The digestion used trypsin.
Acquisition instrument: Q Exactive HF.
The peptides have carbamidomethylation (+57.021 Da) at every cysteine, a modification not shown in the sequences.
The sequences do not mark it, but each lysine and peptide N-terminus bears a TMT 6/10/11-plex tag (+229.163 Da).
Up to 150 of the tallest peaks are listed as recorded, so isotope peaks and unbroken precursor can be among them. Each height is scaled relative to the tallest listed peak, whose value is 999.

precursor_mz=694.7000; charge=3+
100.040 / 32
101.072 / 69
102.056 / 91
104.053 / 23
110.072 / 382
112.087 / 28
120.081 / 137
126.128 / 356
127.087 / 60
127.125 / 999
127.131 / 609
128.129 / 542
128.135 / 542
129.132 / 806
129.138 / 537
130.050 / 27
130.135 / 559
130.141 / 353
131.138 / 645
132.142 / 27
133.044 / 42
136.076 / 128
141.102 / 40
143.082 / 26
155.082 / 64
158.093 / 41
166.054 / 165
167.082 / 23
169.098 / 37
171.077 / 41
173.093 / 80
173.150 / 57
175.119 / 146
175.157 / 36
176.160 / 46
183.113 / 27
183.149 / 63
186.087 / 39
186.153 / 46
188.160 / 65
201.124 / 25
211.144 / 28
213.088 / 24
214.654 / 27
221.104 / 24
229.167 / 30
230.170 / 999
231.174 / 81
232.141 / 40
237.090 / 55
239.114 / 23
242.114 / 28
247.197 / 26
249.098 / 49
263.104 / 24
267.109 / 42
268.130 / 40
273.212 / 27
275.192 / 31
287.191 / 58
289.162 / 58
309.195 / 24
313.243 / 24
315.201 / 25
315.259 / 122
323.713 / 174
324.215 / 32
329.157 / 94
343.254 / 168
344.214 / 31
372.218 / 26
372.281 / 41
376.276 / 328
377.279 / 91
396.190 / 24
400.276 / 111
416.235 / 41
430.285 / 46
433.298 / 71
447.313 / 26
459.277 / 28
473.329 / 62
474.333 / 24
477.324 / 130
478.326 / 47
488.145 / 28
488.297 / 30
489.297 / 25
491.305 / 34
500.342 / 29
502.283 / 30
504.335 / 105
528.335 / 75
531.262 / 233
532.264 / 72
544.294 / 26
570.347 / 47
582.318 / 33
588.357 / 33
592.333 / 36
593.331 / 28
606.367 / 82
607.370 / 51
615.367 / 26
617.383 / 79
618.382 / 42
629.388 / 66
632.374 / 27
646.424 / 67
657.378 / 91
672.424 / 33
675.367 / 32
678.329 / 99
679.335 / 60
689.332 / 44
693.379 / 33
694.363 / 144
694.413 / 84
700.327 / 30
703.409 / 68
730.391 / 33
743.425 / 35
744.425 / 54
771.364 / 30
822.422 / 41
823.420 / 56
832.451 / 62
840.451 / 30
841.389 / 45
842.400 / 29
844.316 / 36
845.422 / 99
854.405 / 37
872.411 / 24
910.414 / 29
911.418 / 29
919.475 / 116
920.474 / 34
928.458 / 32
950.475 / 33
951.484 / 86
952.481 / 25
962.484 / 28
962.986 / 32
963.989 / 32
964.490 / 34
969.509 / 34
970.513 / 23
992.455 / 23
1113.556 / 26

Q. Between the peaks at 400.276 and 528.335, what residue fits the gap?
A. Peak-to-peak difference 128.059; matches glutamine (Q), residue mass 128.059.

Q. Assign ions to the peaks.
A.
mz,ion
376.28,y1 +K
646.42,y3 +NR
323.71,y3^2
582.32,y8^2
343.25,b1 +L
400.28,b2 +G
528.34,b3 +Q
657.38,b4 +E
919.48,b6 +FD
629.39,y3-NH3
315.20,y3-NH3^2
744.43,y4-NH3
372.22,y4-H2O^2
315.26,a1
372.28,a2
500.34,a3
101.07,Q immonium
102.06,E immonium
112.09,R-NH3 immonium
120.08,F immonium
230.17,whole tag
126.13,tag reporter
127.13,tag reporter
127.13,tag reporter
128.13,tag reporter
128.14,tag reporter
129.13,tag reporter
129.14,tag reporter
130.14,tag reporter
130.14,tag reporter
131.14,tag reporter
132.14,tag reporter+i
231.17,whole tag+i
324.22,y3^2+i
377.28,y1+i
920.47,b6+i

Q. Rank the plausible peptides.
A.
1. LGQEFDETTADNRK (98%)

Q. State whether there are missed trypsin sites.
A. 1 left uncut: after R13.

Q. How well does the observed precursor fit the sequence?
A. Since the calculated m/z is 694.7004, the error works out to -0.6 ppm.

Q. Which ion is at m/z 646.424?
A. The ion y3 gives the peak at m/z 646.424; it corresponds to the last 3 residues (NRK), charge 1+.

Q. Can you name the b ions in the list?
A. b1, b2, b3, b4 and b6.